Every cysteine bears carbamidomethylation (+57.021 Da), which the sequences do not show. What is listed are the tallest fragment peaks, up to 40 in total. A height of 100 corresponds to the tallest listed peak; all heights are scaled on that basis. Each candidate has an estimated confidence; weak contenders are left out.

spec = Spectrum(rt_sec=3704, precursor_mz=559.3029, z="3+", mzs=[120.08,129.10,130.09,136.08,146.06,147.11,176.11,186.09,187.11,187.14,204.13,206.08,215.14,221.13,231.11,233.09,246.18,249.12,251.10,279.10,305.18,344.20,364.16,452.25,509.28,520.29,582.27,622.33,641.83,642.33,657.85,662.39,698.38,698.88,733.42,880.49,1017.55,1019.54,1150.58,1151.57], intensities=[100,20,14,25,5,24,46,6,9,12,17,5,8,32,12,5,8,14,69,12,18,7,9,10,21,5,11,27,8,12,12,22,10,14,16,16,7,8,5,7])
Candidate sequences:
1. FTLAPEHFAPLFTGK (prob. 0.99)
Mods: none
Formula: C82H118N18O20
Calculated monoisotopic mass: 1674.8770 Da
Precursor mass error: +5.9 ppm
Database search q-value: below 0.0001
Residues the ladder does not order: F1-T2, P5-E6, P10-L11
Identified fragments: 120.08 immonium F; 129.10 y1-H2O; 130.09 y1-NH3; 147.11 y1; 187.11 y2-NH3; 187.14 int. TL-CO; 204.13 y2; 215.14 int. TL; 221.13 a2; 231.11 b2-H2O; 249.12 b2; 305.18 y3; 344.20 b3-H2O; 364.16 int. PEH; 452.25 y4; 509.28 y9^2; 582.27 int. PEHFA; 622.33 y11^2; 657.85 y12^2; 662.39 y6; 733.42 y7; 880.49 y8; 1017.55 y9

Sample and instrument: For digestion, trypsin was used. Fragmentation was carried out by HCD.